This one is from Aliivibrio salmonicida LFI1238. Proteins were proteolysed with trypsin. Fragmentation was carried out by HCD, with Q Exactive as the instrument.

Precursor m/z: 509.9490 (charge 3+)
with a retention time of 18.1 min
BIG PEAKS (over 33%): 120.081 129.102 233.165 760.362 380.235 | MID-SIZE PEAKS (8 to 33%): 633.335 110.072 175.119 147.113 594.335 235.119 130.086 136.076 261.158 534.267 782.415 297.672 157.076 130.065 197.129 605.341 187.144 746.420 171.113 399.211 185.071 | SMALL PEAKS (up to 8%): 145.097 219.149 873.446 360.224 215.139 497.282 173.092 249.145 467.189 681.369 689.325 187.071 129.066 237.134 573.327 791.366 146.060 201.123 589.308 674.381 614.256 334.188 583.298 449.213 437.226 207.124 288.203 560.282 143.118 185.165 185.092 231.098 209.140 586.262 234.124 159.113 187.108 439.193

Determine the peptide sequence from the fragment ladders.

Precursor (3+) at m/z 509.9490: neutral mass 1526.825 Da.

The y ions, taken from the C-terminus, build up from water plus a proton (19.018):
y1 147.113: +128.095 = K
y2 261.158: +114.045 = N
y3 360.224: +99.066 = V
y4 497.282: +137.058 = H
y5 594.335: +97.053 = P
y6 681.369: +87.034 = S
y7 782.415: +101.046 = T
Taking the last y ion from MH+ leaves 745.42 = an unassigned stretch

The b series is read from the N-terminus and starts from a proton (1.007):
b ion 534.267: +533.260 = an unassigned stretch
b ion 633.335: +99.068 = V
b ion 746.420: +113.085 = L/I

Putting the steps together: <533.260>VLTSPHVNK. This is not a full sequence. Read L as L or I.

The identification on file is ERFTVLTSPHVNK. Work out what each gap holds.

ERFT weighs 533.260, for the gap of 533.260.
Whole peptide: calculated 1526.821 Da, measured 1526.825.

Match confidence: 99%
Matched peaks: {"y1": 147.113, "y2": 261.158, "y3": 360.224, "y4": 497.282, "y4^2": 249.145, "y5": 594.335, "y5^2": 297.672, "y6": 681.369, "y7": 782.415, "b4": 534.267, "b5": 633.335, "b6": 746.420, "y1-18": 129.102, "y1-17": 130.086, "a5": 605.341, "int(PHV)": 334.188, "imm(H)": 110.072, "imm(F)": 120.081}
Probably mixed in: FLAEEHFK/2 at m/z 510.76, with y4 560.282, y5 689.325, y6 760.362, y7 873.446